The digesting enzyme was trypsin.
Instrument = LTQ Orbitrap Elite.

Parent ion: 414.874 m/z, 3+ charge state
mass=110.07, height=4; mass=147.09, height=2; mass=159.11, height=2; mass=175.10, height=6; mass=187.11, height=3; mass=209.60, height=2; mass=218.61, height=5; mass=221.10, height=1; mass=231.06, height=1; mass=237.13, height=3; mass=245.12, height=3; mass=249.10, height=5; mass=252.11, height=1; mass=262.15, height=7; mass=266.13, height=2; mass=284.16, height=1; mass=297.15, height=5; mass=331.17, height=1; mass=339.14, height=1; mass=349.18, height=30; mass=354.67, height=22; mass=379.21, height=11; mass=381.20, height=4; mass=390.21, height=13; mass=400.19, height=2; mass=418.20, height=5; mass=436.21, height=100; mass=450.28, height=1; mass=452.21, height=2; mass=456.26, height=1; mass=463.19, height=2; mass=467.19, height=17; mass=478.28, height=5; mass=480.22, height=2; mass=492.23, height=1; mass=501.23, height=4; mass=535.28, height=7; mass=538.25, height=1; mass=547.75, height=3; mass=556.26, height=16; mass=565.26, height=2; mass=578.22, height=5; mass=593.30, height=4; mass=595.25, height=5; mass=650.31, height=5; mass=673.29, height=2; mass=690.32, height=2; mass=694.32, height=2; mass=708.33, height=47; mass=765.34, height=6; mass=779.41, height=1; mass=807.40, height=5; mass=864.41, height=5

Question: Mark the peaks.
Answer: immonium H 110.07 | int. VS-CO 159.11 | int. VS 187.11 | y(4)-H2O^2 209.60 | y(4)^2 218.61 | int. DD 231.06 | int. HV 237.13 | y(2)-NH3 245.12 | y(2) 262.15 | b(5)^2 297.15 | y(3)-H2O 331.17 | y(3) 349.18 | b(6)^2 354.67 | b(3) 379.21 | y(4)-H2O 418.20 | y(4) 436.21 | a(4) 450.28 | int. HVDD 467.19 | b(4) 478.28 | int. QHVD 480.22 | y(9)-H2O^2 492.23 | y(9)^2 501.23 | y(5) 535.28 | y(10)-H2O^2 556.26 | y(10)^2 565.26 | b(5) 593.30 | y(6) 650.31 | b(6)-H2O 690.32 | b(6) 708.33 | y(7) 765.34 | a(7) 779.41 | b(7) 807.40 | y(8) 864.41

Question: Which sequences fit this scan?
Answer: IQHVDDVSSSR (99%)